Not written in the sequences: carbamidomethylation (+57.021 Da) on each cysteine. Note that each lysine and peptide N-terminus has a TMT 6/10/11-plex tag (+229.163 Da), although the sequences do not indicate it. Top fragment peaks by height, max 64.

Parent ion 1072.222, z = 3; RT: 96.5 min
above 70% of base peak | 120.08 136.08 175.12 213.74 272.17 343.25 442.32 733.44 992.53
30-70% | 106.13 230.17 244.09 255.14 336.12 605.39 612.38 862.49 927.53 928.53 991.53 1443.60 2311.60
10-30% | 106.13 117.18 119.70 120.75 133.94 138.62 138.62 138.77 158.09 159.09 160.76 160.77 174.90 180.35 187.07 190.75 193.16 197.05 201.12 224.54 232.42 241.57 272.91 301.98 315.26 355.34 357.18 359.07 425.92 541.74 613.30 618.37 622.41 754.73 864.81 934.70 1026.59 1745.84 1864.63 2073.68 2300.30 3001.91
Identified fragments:
m/z 175.12: y1
m/z 272.17: y2
m/z 612.38: y5
m/z 927.53: y8
m/z 1026.59: y9
m/z 343.25: b1
m/z 442.32: b2
m/z 605.39: b3
m/z 733.44: b4
m/z 862.49: b5
m/z 991.53: b6
m/z 158.09: y1-17
m/z 255.14: y2-17
m/z 315.26: a1
m/z 187.07: GE internal
m/z 201.12: LS internal
m/z 244.09: DQ internal
m/z 336.12: YGD internal
m/z 357.18: IDQ internal
m/z 120.08: immonium F
m/z 136.08: immonium Y
m/z 230.17: tag ion
m/z 928.53: y8 isotope
Suggested sequence: LVYQEELSDTFGEYGDIVSIDQIVPR, probability 0.90
Modified residues: only the fixed ones | Monoisotopic mass: 3213.6284 Da | Organism: Drosophila melanogaster | Neutral mass: 3213.644 Da | Residues the ladder does not order: L7-I17, S19-D21, Q22-V24

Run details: Sample organism: Drosophila melanogaster. Sample conditions: material: whole embryos; time: 3-5 h after egg laying (post-MZT); extract: iPOND streptavidin pull-down of EdU-labelled nascent chromatin; multiplexed conditions: EdU pulse and thymidine chase replicates. Digest: trypsin. Fragmentation | HCD.